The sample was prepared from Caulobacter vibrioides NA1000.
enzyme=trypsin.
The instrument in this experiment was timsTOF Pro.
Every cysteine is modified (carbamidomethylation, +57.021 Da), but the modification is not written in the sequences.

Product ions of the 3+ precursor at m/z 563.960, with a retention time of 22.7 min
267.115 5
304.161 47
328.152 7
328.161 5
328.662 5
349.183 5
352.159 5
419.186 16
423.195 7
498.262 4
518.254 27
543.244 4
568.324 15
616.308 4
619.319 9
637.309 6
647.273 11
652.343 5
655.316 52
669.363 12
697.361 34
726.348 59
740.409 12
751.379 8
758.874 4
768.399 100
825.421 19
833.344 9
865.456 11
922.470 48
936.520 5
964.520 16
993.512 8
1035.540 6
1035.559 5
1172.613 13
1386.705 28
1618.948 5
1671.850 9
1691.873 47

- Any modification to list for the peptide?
  Negative.

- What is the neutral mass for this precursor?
  1688.858 Da, which is the difference m/z − 1.00728 multiplied by 3.

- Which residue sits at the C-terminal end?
  Arginine, written R.

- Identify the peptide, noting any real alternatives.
  RPSLGGEAPVAHVDER
ID confidence: 99%

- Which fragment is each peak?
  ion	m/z
y(2)	304.161
y(5)++	328.161
b(7)++	349.183
HVD internal	352.159
y(3)	419.186
AHVD internal	423.195
y(4)	518.254
b(6)	568.324
PVAHVD internal	619.319
y(5)-H2O	637.309
y(5)	655.316
a(7)	669.363
b(7)	697.361
y(6)	726.348
a(8)	740.409
b(8)-NH3	751.379
y(15)-NH3++	758.874
b(8)	768.399
y(7)	825.421
b(9)	865.456
y(8)	922.470
a(10)	936.520
b(10)	964.520
y(9)	993.512
b(11)	1035.559
b(12)	1172.613
b(14)	1386.705

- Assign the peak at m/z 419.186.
  m/z 419.186: y(3), the last 3 residues (DER), charge 1+.

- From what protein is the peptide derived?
  Phage prohead protease (CCNA_02872, A0A0H3CDB3), residues 72 to 87.

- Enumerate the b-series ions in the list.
  b6, b7, b8, b9, b10, b11, b12 and b14.

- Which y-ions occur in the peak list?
  y2, y3, y4, y5, y6, y7, y8 and y9.